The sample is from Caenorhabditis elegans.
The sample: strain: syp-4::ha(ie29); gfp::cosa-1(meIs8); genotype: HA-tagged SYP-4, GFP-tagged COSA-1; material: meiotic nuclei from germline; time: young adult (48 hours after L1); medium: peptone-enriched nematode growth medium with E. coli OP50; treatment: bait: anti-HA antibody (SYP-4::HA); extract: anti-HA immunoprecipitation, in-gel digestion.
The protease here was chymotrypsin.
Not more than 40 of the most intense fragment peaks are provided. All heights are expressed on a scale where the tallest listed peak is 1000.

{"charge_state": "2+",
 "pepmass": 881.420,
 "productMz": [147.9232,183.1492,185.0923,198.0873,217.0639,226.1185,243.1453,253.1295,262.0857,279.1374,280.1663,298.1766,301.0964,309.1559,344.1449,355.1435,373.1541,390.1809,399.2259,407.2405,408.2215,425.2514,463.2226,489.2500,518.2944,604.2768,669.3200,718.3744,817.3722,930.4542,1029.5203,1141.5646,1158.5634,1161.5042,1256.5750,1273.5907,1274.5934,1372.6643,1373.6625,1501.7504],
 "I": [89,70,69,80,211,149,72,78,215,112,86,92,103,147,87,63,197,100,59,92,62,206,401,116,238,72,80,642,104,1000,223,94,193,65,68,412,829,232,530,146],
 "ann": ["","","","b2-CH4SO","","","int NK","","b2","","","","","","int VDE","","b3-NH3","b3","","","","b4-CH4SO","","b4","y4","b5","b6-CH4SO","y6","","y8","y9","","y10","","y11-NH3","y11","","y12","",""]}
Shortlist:
1) M(+15.99)NKVDEVPDAETREL | firm
Formula: C72H120N20O29S; Theoretical neutral mass: 1760.8251 Da; Share of listed intensity explained: 54%; Cleavages seen: 8 of 14